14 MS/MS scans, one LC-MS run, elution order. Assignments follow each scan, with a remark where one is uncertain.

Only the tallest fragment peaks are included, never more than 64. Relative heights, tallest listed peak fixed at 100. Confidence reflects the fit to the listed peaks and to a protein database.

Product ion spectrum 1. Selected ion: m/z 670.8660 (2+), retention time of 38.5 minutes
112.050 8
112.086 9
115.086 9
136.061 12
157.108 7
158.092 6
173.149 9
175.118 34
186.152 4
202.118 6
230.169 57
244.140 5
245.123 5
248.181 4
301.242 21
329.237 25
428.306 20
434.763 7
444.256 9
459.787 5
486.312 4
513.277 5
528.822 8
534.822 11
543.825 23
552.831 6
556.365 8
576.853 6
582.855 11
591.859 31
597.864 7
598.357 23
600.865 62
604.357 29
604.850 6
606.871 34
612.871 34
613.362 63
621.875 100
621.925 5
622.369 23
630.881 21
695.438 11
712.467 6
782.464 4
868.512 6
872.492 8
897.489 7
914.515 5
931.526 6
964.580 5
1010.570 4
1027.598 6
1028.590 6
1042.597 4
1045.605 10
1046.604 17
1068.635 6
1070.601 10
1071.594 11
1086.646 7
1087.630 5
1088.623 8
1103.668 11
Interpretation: [TMT6plex]-VVQRSS[Phospho]LSR - 0.70; [TMT6plex]-VVQRSSLS[Phospho]R - 0.25
Positional isomers that this scan does not fully resolve.
Fragment ions (first sequence):
112.09	immonium R-NH3
157.11	y1-H2O
158.09	y1-NH3
175.12	y1
230.17	intact tag
244.14	y2-H2O
245.12	y2-NH3
301.24	a1
329.24	b1
428.31	b2
434.76	b6-H3PO4²⁺
444.26	y4-H3PO4
534.82	b8-H3PO4²⁺
556.37	b3
621.88	prec-H3PO4²⁺
695.44	b4-NH3
712.47	b4
782.46	b5-NH3
868.51	b6-H3PO4
914.52	y8-H3PO4
1068.64	b8-H3PO4

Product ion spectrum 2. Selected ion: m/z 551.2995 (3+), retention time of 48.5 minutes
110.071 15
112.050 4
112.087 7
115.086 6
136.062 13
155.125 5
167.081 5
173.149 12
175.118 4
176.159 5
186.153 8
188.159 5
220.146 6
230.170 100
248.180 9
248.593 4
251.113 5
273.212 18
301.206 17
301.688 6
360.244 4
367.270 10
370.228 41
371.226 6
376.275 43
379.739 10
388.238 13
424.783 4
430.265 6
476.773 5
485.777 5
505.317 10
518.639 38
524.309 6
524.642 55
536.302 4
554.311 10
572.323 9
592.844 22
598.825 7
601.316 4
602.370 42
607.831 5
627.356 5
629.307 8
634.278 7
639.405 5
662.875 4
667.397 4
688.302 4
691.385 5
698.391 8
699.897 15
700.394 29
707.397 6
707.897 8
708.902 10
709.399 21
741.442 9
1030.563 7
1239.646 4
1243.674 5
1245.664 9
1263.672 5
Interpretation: [TMT6plex]-AS[Phospho]PSLERPEK[TMT6plex] - 0.95
Formula: C63[13C]8H121N16[15N]2O24P | Share of listed intensity explained: 50% | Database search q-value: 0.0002
Fragment ions:
112.09	immonium R-NH3
230.17	intact tag
273.21	a1
301.21	b1
301.69	y3²⁺
370.23	b2-H3PO4
371.23	y4-NH3²⁺
376.28	y1
379.74	y4²⁺
476.77	b7-H3PO4²⁺
505.32	y2
518.64	prec-H3PO4³⁺
554.31	b4-H3PO4
592.84	y8²⁺
602.37	y3
627.36	y9-H3PO4²⁺
634.28	b4-H2O
667.40	b5-H3PO4
741.44	y4-NH3

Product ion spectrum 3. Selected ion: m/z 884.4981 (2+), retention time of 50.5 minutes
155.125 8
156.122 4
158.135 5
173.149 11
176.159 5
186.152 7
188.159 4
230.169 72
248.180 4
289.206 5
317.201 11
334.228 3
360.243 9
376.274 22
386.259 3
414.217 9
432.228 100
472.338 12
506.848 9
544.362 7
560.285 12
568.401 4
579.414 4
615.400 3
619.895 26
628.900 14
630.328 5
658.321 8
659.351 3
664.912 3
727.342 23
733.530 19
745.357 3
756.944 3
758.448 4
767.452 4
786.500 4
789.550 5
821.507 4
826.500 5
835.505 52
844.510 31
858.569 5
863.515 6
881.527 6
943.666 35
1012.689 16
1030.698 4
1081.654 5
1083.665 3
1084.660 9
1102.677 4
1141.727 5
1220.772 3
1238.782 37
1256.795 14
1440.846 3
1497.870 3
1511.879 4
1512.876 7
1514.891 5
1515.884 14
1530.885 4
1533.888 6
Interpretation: [TMT6plex]-SDPES[Phospho]PIK[TMT6plex]K[TMT6plex] - 0.99
Formula: C67[13C]12H134N14[15N]3O25P | Share of listed intensity explained: 63% | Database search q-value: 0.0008
Fragment ions:
230.17	intact tag
289.21	a1
317.20	b1
376.27	y1
414.22	b2-H2O
432.23	b2
472.34	y4²⁺
506.85	y5-H3PO4²⁺
568.40	internal PIK[TMT6plex]
619.90	y7-H3PO4²⁺
630.33	a4
658.32	b4
727.34	b5-H3PO4
733.53	y2
835.51	prec-H3PO4²⁺
943.67	y4
1012.69	y5-H3PO4
1141.73	y6-H3PO4
1238.78	y7-H3PO4

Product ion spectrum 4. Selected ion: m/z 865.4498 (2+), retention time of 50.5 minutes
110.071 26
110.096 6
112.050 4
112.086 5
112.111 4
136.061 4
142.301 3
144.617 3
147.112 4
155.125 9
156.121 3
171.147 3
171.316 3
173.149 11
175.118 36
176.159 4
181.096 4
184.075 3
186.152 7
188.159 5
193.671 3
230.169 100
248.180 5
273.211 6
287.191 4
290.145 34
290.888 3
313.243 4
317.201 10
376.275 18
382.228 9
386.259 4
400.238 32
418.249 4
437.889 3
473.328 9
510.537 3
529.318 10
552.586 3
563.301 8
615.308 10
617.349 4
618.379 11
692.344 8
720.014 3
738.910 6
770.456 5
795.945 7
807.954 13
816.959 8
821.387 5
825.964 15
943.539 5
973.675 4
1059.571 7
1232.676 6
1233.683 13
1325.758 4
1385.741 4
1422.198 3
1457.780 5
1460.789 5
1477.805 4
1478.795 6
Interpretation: [TMT6plex]-ST[Phospho]PYK[TMT6plex]PIDDR - 0.75; [TMT6plex]-STPY[Phospho]K[TMT6plex]PIDDR - 0.20
Positional isomers that this scan does not fully resolve.
Fragment ions (first sequence):
112.09	immonium R-NH3
175.12	y1
230.17	intact tag
290.15	y2
317.20	b1
400.24	b2-H3PO4
615.31	y5
618.38	internal PYK[TMT6plex]
943.54	internal PYK[TMT6plex]PID
1232.68	y8

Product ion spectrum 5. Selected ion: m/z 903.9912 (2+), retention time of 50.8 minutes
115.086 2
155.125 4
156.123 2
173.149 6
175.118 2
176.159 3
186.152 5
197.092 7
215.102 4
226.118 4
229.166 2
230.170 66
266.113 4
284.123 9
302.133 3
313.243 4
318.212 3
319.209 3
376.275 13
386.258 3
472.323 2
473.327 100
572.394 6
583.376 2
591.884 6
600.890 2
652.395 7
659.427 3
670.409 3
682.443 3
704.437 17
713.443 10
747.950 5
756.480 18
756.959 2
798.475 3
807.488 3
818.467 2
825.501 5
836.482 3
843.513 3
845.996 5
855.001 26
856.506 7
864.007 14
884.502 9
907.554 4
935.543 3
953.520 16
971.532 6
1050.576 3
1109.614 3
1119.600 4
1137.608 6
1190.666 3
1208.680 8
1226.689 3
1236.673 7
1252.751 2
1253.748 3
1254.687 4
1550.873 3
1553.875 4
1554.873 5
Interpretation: [Acetyl]-ATSPQK[TMT6plex]S[Phospho]PSVPK[TMT6plex] - 0.98
Formula: C71[13C]8H134N17[15N]2O26P | Share of listed intensity explained: 69% | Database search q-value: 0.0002
Fragment ions:
197.09	b2-H2O
215.10	b2
226.12	internal PQ
230.17	intact tag
284.12	b3-H2O
302.13	b3
376.28	y1
473.33	y2
572.39	y3
583.38	internal PQK[TMT6plex]
591.88	y7-H3PO4²⁺
659.43	y4
670.41	internal SPQK[TMT6plex]
704.44	y9-H3PO4²⁺
747.95	y10-H3PO4²⁺
756.48	y5
798.48	y11-H3PO4²⁺
825.50	y6-H3PO4
855.00	prec-H3PO4²⁺
856.51	a6
884.50	b6
953.52	b7-H3PO4
1050.58	b8-H3PO4
1137.61	b9-H3PO4
1236.67	b10-H3PO4

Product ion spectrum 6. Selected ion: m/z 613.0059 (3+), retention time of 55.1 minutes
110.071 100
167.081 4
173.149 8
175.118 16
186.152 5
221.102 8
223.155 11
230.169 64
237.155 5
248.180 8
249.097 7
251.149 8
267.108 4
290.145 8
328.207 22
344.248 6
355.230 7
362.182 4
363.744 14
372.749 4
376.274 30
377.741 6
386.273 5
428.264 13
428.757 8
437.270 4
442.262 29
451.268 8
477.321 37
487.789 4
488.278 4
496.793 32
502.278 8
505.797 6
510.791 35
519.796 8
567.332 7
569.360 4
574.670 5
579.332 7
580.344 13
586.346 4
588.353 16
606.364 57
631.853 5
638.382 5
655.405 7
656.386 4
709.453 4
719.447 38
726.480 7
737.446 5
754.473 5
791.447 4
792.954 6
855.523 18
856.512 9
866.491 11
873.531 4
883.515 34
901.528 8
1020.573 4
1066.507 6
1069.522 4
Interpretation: [TMT6plex]-RSLS[Phospho]VEHLETK[TMT6plex] - 0.85; [TMT6plex]-RS[Phospho]LSVEHLETK[TMT6plex] - 0.15
Positional isomers that this scan does not fully resolve.
Formula: C71[13C]8H136N19[15N]2O26P | Share of listed intensity explained: 67%
Fragment ions (first sequence):
110.07	immonium H
223.16	internal HL-CO
230.17	intact tag
237.16	b2²⁺
249.10	internal EH-H2O
251.15	internal HL
267.11	internal EH
328.21	b4-H3PO4²⁺
376.27	y1
377.74	b5-H3PO4²⁺
386.27	b1
428.76	y5²⁺
442.26	b6-H3PO4²⁺
477.32	y2
510.79	b7-H3PO4²⁺
567.33	b8-H3PO4²⁺
569.36	b3-NH3
580.34	prec-H3PO4³⁺
588.35	y3-H2O
606.36	y3
631.85	b9-H3PO4²⁺
655.41	b4-H3PO4
719.45	y4
754.47	b5-H3PO4
856.51	y5
883.52	b6-H3PO4
1020.57	b7-H3PO4

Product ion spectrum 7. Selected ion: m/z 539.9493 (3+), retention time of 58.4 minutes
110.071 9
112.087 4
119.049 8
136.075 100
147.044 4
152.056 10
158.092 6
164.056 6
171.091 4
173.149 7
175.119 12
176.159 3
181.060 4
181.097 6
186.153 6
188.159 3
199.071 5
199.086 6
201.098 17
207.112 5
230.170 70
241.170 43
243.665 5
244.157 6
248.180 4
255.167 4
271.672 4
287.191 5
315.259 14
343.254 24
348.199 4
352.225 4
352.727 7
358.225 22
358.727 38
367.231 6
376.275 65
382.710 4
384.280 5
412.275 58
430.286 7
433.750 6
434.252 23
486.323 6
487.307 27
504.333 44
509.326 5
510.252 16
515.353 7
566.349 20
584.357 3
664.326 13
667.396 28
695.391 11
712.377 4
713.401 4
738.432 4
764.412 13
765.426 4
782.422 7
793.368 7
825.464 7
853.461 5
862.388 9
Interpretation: [TMT6plex]-LS[Phospho]PGESAYQK[TMT6plex] - 0.99
Formula: C63[13C]8H115N14[15N]2O24P | Share of listed intensity explained: 61% | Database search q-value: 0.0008
Fragment ions:
136.08	immonium Y
230.17	intact tag
244.16	y2-NH3²⁺
315.26	a1
343.25	b1
376.28	y1
412.28	b2-H3PO4
486.32	y2-H2O
487.31	y2-NH3
504.33	y2
509.33	b3-H3PO4
510.25	b2
566.35	b4-H3PO4
664.33	b4
667.40	y3
695.39	b5-H3PO4
738.43	y4
782.42	b6-H3PO4
793.37	b5
825.46	y5
853.46	b7-H3PO4
862.39	b6-H2O

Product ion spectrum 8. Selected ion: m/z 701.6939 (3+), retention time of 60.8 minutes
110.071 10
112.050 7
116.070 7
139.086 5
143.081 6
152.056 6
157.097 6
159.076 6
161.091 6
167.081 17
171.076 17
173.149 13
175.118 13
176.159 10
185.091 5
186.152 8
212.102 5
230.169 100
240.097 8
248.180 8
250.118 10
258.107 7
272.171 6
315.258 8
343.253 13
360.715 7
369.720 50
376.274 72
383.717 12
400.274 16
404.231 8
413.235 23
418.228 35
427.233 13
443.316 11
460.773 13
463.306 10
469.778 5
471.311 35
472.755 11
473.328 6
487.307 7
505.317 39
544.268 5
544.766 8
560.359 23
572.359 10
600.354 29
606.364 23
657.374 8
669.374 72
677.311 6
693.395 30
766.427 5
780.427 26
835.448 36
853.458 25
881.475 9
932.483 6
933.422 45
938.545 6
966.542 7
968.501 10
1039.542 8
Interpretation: [TMT6plex]-LGAES[Phospho]PSIASTSSTEK[TMT6plex] - 0.99
Formula: C80[13C]8H150N19[15N]2O35P | Share of listed intensity explained: 60%
Fragment ions:
157.10	internal PS-CO
159.08	internal AS
167.08	internal PS-H2O
185.09	internal PS
230.17	intact tag
240.10	internal GAE-H2O
258.11	internal GAE
315.26	a1
343.25	b1
376.27	y1
400.27	b2
443.32	a3
471.31	b3
487.31	y2-H2O
505.32	y2
572.36	a4
600.35	b4
606.36	y3
669.37	b5-H3PO4
693.40	y4
766.43	b6-H3PO4
780.43	y5
853.46	b7-H3PO4
881.48	y6
933.42	b7-H2O
966.54	b8-H3PO4
968.50	y7
1039.54	y8

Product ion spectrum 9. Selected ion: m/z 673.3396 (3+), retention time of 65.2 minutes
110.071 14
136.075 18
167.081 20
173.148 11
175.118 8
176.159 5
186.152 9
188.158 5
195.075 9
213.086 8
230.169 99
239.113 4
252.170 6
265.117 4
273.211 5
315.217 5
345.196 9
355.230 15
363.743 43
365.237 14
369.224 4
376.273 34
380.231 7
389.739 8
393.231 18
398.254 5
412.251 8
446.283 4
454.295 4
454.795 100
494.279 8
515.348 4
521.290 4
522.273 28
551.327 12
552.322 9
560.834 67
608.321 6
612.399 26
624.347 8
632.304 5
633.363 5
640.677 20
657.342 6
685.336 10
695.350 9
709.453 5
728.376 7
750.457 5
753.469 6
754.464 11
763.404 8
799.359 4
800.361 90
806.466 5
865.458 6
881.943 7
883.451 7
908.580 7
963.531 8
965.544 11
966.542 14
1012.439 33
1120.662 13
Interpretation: [TMT6plex]-YEYDPDIS[Phospho]PPRK[TMT6plex] - 0.99
Formula: C83[13C]8H139N18[15N]2O29P | Share of listed intensity explained: 69% | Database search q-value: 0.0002
Fragment ions:
136.08	immonium Y
213.09	internal DP
230.17	intact tag
315.22	y3²⁺
355.23	y4-NH3²⁺
363.74	y4²⁺
365.24	a1
376.27	y1
393.23	b1
398.25	y5-H3PO4²⁺
454.80	y6-H3PO4²⁺
494.28	a2
515.35	y2-NH3
522.27	b2
560.83	y8-H3PO4²⁺
612.40	y3-NH3
640.68	prec-H3PO4³⁺
657.34	a3
685.34	b3
709.45	y4-NH3
800.36	b4
908.58	y6-H3PO4
1012.44	b6
1120.66	y8-H3PO4

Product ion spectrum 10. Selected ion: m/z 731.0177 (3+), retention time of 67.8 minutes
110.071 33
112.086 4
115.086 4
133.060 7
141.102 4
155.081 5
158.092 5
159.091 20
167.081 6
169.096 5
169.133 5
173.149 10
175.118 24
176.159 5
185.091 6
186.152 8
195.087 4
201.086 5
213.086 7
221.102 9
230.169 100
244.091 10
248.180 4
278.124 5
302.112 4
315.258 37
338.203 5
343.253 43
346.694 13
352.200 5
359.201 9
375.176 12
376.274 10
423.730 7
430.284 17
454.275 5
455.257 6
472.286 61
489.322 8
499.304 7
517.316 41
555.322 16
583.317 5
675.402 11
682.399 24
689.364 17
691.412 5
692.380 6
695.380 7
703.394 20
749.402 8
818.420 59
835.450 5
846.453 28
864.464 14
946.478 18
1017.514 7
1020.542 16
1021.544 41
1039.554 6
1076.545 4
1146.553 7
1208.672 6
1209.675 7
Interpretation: [TMT6plex]-LSSWDQAETPGHT[Phospho]PSLR - 0.99
Formula: C89[13C]4H145N25[15N]O33P | Share of listed intensity explained: 71%
Fragment ions:
110.07	immonium H
112.09	immonium R-NH3
155.08	internal PG
158.09	y1-NH3
159.09	immonium W
167.08	internal PS-H2O
175.12	y1
185.09	internal PS
195.09	internal GH
201.09	internal AE
230.17	intact tag
244.09	internal DQ
302.11	internal WD
315.26	a1
343.25	b1
346.69	y6-H3PO4²⁺
423.73	y8-H3PO4²⁺
430.28	b2
454.28	y4-H2O
455.26	y4-NH3
472.29	y4
489.32	a3
499.30	b3-H2O
517.32	b3
555.32	y5-H3PO4
675.40	a4
692.38	y6-H3PO4
703.39	b4
749.40	y7-H3PO4
818.42	b5
846.45	y8-H3PO4
946.48	b6
1017.51	b7
1076.55	y10-H3PO4
1146.55	b8

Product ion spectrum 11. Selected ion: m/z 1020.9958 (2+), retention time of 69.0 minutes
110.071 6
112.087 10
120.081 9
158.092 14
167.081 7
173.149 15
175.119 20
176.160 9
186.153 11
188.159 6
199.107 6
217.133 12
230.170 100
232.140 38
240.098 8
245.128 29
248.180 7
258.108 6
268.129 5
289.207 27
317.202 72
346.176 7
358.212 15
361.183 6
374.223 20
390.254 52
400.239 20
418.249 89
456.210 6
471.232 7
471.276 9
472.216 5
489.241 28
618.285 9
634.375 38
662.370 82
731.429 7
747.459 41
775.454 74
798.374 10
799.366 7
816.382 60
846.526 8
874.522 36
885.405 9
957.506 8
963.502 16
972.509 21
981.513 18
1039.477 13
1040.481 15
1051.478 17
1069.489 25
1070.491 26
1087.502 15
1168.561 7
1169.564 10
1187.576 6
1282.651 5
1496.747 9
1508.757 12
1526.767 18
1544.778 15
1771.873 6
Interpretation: [TMT6plex]-STPFIVPSS[Phospho]PTEQEGR - 0.95; [TMT6plex]-STPFIVPS[Phospho]SPTEQEGR - 0.05
Positional isomers that this scan does not fully resolve.
Formula: C83[13C]4H139N21[15N]O32P | Share of listed intensity explained: 77%
Fragment ions (first sequence):
112.09	immonium R-NH3
120.08	immonium F
158.09	y1-NH3
175.12	y1
199.11	internal TP
217.13	internal PF-CO
230.17	intact tag
232.14	y2
240.10	internal EQ-H2O
245.13	internal PF
258.11	internal EQ
289.21	a1
317.20	b1
346.18	internal TPF
358.21	internal PFI
361.18	y3
390.25	a2
400.24	b2-H2O
418.25	b2
456.21	internal PTEQ
471.23	y4-H2O
472.22	y4-NH3
489.24	y4
618.29	y5
634.38	a4
662.37	b4
747.46	a5
775.45	b5
798.37	y7-H2O
816.38	y7
846.53	a6
874.52	b6
885.41	y8-H3PO4
1069.49	y10-H3PO4
1070.49	y10-H3PO4 M+1
1168.56	y11-H3PO4
1169.56	y11-H3PO4 M+1

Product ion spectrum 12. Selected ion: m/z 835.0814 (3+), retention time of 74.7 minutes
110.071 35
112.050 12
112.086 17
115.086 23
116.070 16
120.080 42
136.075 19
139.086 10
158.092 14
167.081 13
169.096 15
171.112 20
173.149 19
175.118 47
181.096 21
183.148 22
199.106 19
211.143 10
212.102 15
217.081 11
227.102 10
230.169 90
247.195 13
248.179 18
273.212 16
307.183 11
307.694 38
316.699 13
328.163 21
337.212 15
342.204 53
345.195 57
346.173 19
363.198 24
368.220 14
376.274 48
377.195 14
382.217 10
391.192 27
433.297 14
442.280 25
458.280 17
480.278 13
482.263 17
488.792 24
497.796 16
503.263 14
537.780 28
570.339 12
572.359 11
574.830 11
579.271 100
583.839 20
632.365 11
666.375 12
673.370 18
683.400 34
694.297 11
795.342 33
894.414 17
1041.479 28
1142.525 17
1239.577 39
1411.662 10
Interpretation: [TMT6plex]-DLRS[Phospho]PLTATPTFVTDSESTR - 0.99
Formula: C101[13C]4H173N27[15N]O40P | Share of listed intensity explained: 62% | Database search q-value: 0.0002
Fragment ions:
112.09	immonium R-NH3
120.08	immonium F
158.09	y1-NH3
171.11	internal TP-CO
175.12	y1
181.10	internal TP-H2O
183.15	internal PL-CO
199.11	internal TP
211.14	internal PL
217.08	internal TD
230.17	intact tag
307.69	b3²⁺
342.20	b4-H3PO4²⁺
345.20	b1
346.17	y3-NH3
363.20	y3
391.19	b4²⁺
458.28	b2
497.80	b7-H3PO4²⁺
537.78	b7-H2O²⁺
579.27	y5
583.84	b9-H3PO4²⁺
632.37	b10-H3PO4²⁺
683.40	b4-H3PO4
694.30	y6
795.34	y7
894.41	y8
1041.48	y9
1142.53	y10
1239.58	y11
1411.66	y13

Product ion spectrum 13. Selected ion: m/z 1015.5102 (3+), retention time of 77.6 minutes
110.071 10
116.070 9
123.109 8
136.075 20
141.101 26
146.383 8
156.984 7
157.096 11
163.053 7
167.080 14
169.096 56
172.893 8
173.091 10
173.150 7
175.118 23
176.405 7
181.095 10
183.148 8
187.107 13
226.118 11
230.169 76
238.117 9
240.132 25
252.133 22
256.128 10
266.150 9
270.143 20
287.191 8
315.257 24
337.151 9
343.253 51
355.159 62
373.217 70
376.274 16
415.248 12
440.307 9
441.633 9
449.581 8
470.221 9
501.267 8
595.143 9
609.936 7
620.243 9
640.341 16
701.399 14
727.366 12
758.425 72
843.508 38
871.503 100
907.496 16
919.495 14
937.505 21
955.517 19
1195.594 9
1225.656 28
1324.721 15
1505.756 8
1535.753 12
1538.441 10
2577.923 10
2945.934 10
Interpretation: [TMT6plex]-LPSSSGLPAADVSPATAEEPLSPST[Phospho]PTR - 0.75; [TMT6plex]-LPSSSGLPAADVSPATAEEPLSPS[Phospho]TPTR - 0.15; [TMT6plex]-LPSSSGLPAADVSPATAEEPLS[Phospho]PSTPTR - 0.05
Positional isomers that this scan does not fully resolve.
Fragment ions (first sequence):
141.10	internal PA-CO
169.10	internal PA
173.09	internal AT
175.12	y1
187.11	internal VS
230.17	intact tag
238.12	internal SPA-H2O
240.13	internal PAA
252.13	internal PAT-H2O
256.13	internal SPA
270.14	internal PAT
315.26	a1
343.25	b1
355.16	internal PAAD
373.22	y3
440.31	b2
470.22	internal PATAE
640.34	y6-H3PO4
701.40	b5
727.37	y7-H3PO4
758.43	b6
843.51	a7
871.50	b7
937.51	y9-H3PO4
1195.59	y11-H3PO4
1225.66	b11
1324.72	b12
1535.75	y15-H3PO4

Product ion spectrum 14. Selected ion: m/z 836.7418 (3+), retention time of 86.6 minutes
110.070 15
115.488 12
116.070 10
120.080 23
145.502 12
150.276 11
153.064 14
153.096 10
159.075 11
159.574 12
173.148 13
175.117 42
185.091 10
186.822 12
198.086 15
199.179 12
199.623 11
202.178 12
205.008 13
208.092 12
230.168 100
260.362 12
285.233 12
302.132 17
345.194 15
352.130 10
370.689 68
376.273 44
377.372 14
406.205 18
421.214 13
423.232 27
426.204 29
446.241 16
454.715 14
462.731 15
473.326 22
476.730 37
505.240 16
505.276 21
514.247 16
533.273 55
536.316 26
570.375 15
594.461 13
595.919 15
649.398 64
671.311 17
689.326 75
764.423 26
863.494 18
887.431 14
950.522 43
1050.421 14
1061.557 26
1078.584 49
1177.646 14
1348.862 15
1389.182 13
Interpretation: [TMT6plex]-DTSSS[Phospho]PTTGSTVQSVDLIFTR - 0.65; [TMT6plex]-DTSS[Phospho]SPTTGSTVQSVDLIFTR - 0.30
Positional isomers that this scan does not fully resolve.
Fragment ions (first sequence):
120.08	immonium F
159.08	internal TG
175.12	y1
230.17	intact tag
302.13	internal SVD
345.19	b1
406.21	y3-NH3
423.23	y3
446.24	b2
505.28	a3
533.27	b3
536.32	y4
649.40	y5
689.33	b5-H3PO4
764.42	y6
863.49	y7
887.43	b7-H3PO4
950.52	y8
1061.56	y9-NH3
1078.58	y9
1177.65	y10

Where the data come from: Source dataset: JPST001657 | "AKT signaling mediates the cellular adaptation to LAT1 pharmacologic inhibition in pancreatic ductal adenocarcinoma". The specimen is from Homo sapiens. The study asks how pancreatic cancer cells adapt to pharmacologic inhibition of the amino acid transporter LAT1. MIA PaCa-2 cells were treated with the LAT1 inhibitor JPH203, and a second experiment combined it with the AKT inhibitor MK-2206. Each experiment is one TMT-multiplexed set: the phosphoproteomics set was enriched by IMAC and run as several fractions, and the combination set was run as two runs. Proteins were digested with trypsin. Mass spectrometer used: Q Exactive.